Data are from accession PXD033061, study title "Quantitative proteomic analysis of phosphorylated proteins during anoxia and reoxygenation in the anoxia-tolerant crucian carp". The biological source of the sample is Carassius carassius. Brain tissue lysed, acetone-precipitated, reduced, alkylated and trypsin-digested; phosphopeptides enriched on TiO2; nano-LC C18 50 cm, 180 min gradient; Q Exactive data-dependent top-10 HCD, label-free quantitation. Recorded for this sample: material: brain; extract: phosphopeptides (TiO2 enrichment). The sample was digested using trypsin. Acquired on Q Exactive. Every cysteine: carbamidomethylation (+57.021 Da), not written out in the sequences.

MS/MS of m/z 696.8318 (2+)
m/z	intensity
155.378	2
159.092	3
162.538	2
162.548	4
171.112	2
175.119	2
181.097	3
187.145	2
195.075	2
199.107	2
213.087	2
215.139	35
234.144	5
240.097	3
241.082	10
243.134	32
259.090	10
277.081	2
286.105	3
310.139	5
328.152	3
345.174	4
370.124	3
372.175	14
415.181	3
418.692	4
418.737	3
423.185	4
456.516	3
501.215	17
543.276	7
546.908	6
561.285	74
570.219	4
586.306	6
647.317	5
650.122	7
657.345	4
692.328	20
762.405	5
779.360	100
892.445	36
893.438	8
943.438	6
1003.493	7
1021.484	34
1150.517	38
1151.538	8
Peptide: LEEEISMPTESK
Conf.: very strong
Chemical formula: C58H97N13O24S
Explained intensity: 81%
Cleavages seen: 7 of 11
Stretches of unproven order: L1-E2, P8-E10, S11-K12
Peak assignments:
ion	m/z
y7	779.360
y5	561.285
y10	1150.517
y8	892.445
a2	215.139
y9	1021.484
b2	243.134
y6	692.328
b4	501.215
b3	372.175
int. EE-H2O	241.082
int. EE	259.090
y5-H2O	543.276
y2	234.144
int. PTE-H2O	310.139
y3-H2O	345.174
int. PTES	415.181
int. PTE	328.152
int. PT-H2O	181.097
int. PT-CO	171.112
int. PT	199.107